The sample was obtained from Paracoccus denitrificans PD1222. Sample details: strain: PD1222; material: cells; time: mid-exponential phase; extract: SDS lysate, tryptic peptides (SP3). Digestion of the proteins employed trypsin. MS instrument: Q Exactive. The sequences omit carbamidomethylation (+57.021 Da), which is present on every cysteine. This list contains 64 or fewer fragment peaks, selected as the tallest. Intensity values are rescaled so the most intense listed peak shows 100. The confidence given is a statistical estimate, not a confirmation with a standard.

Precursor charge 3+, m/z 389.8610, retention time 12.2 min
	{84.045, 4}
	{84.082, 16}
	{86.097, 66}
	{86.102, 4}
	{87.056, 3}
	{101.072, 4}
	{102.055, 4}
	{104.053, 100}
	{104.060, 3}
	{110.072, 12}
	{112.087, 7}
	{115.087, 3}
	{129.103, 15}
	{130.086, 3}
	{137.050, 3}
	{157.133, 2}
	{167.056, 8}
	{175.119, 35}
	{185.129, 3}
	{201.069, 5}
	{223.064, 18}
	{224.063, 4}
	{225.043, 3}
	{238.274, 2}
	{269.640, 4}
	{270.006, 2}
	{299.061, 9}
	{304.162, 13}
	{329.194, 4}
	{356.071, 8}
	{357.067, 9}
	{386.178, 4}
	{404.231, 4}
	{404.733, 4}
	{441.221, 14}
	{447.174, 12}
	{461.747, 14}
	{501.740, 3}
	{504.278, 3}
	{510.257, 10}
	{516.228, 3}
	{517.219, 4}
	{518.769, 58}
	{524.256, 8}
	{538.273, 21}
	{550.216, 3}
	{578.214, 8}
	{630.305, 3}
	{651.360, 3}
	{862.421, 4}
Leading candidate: MNDRLPHER (99%)
Modified residues: none
Calculated monoisotopic mass: 1166.5615 Da
Bond coverage: 8 of 8
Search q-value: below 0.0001
Organism: Paracoccus denitrificans
Precursor neutral mass: 1166.561 Da
Order taken from the database: none
Marked peaks: 84.045 is immonium E-H2O; 86.097 is immonium L/I; 87.056 is immonium N; 102.055 is immonium E; 104.053 is immonium M; 110.072 is immonium H; 112.087 is immonium R-NH3; 175.119 is y1; 269.640 is y4++; 304.162 is y2; 386.178 is int NDR; 404.231 is y6++; 441.221 is y3; 461.747 is y7++; 510.257 is y8-NH3++; 517.219 is b4; 518.769 is y8++; 538.273 is y4; 630.305 is b5; 651.360 is y5